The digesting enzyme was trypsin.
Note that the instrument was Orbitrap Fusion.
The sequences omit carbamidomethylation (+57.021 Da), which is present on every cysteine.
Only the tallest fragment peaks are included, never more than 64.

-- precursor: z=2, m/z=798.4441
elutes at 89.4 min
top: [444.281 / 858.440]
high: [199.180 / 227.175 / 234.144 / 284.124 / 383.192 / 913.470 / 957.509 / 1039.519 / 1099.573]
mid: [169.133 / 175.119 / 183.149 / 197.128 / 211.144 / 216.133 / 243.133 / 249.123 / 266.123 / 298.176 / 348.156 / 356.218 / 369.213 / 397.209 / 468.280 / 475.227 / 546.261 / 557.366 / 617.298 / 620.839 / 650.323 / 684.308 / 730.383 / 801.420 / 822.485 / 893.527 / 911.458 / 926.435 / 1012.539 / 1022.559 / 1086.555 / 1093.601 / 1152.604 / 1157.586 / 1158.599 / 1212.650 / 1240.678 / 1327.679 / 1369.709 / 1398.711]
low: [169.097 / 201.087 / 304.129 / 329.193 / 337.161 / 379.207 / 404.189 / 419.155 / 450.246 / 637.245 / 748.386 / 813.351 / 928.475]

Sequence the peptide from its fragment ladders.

Precursor at m/z 798.4441 and 2+, hence neutral mass 1594.874 Da.

y series | from C-terminus | start H2O + H+ (19.018):
y2 234.144: +215.126 = a gap that fits K + S (order open)
y4 444.281: +210.137 = a gap that fits L/I + P (order open)
y5 557.366: +113.085 = L/I
y7 822.485: +265.119 = a gap that fits H + Q (order open)
y8 893.527: +71.042 = A
y9 1022.559: +129.032 = E
y10 1093.601: +71.042 = A
y11 1240.678: +147.077 = F
y12 1369.709: +129.031 = E
Step from the final y ion to the whole peptide (MH+): 226.17 = perhaps L/I + L/I

b series, N-terminal end first, starting from the mass of a proton (1.007):
b2 227.175: +226.168 = perhaps L/I + L/I
b3 356.218: +129.043 = E
b ion 911.458: +555.240 = residues not identified by this step
b ion 1039.519: +128.061 = Q
b ion 1152.604: +113.085 = L/I

Between the cleavages of b 911.458 and y 822.485, by the precursor mass: 137.05 = H

Result: {226.168}EFAEAHQL{210.137}{215.126}, incomplete where a mass is shown. Each L may be isoleucine.

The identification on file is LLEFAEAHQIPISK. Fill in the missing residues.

Gap 226.168 -> LL (226.168)
Gap 210.137 -> PI (210.137)
Gap 215.126 -> SK (215.127)
Its calculated mass is 1594.872 Da, and the precursor gives 1594.874.

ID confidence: 0.99
Identified fragments: 234.144: y2, 444.281: y4, 557.366: y5, 822.485: y7, 893.527: y8, 1022.559: y9, 1093.601: y10, 1240.678: y11, 620.839: y11++, 1369.709: y12, 227.175: b2, 356.218: b3, 911.458: b8, 1039.519: b9, 1152.604: b10, 216.133: y2-H2O, 199.180: a2, 298.176: internal PIS, 337.161: internal AHQ, 348.156: internal EFA, 379.207: internal HQI, 450.246: internal AHQI
Probably co-isolated: ADYSAEVGALAAAGGDR, 2+, precursor 797.38. Ions: 175.119: y1, 404.189: y4, 475.227: y5, 546.261: y6, 617.298: y7, 637.245: b6, 730.383: y8, 801.420: y9, 858.440: y10, 957.509: y11, 1086.555: y12, 1157.586: y13